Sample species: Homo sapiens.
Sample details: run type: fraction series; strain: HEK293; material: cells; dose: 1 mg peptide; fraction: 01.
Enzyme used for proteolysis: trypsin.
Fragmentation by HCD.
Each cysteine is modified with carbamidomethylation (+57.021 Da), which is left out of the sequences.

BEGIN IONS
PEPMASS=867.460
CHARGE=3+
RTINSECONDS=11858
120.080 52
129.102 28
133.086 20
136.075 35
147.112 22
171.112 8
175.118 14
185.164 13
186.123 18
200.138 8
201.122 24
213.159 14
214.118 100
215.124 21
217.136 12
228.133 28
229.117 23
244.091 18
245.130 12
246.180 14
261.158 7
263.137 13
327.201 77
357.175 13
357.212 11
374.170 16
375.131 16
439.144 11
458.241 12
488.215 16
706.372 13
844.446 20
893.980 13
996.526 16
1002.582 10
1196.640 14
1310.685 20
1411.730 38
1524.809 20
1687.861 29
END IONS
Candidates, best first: {"(carb)-AVLMENIVYLTNSLELEHIEVK": "99%"}
Modifications: carbamylation on the N-terminus | Elemental formula: C116H190N28O37S | Bond coverage: 12 of 21 | Protein match: Leucine--tRNA ligase, cytoplasmic (LARS1, Q9P2J5) | Taxon: Homo sapiens | Precursor neutral mass: 2599.358 Da | Order not fixed by the main ion series: A1-V2, E5-I7, S13-L14, E15-E20
Peak annotations: 129.102 y1-H2O, 136.075 Imm-Y, 147.112 y1, 185.164 int(VL-CO), 186.123 a2, 200.138 int(NI-CO), 201.122 int(SL), 213.159 int(VL), 214.118 b2, 215.124 b2 isotope, 217.136 int(LM-CO), 228.133 int(NI), 229.117 int(EV), 244.091 int(EN), 245.130 int(LM), 246.180 y2, 263.137 int(VY), 327.201 b3, 357.175 int(ENI), 357.212 y3-H2O, 374.170 int(LME), 375.131 int(MEN), 458.241 b4, 488.215 int(LMEN), 706.372 y12 2+, 844.446 y14 2+, 893.980 y15 2+, 996.526 y8, 1196.640 y10, 1310.685 y11, 1411.730 y12, 1524.809 y13, 1687.861 y14